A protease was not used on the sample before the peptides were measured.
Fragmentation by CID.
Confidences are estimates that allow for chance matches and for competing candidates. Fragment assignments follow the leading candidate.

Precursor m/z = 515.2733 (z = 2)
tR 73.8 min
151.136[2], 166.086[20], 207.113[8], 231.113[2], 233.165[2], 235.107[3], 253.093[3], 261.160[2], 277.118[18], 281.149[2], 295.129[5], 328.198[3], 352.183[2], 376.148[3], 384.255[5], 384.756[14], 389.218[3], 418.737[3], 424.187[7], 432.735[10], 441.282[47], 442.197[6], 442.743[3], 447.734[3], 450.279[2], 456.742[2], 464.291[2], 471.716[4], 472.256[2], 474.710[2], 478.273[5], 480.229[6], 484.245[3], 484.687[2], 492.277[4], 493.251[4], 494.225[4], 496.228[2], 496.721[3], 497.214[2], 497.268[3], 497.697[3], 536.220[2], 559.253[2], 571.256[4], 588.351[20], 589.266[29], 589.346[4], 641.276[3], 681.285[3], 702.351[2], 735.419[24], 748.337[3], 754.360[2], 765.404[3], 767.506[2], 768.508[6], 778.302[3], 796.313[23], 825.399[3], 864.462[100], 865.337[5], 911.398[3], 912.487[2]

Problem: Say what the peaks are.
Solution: y1+ 166.09, y2+ 295.13, y3+ 442.20, y4+ 589.27, y5+ 702.35, b4+ 328.20, b5+ 441.28, b6+ 588.35, b7+ 735.42, b8+ 864.46, b8++ 432.74, y2-H2O+ 277.12, y3-H2O+ 424.19, y4-H2O+ 571.26, internal-IF-CO 233.17, internal-IF 261.16

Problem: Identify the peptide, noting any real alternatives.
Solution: KGAAIFFEF
Match probability: 0.99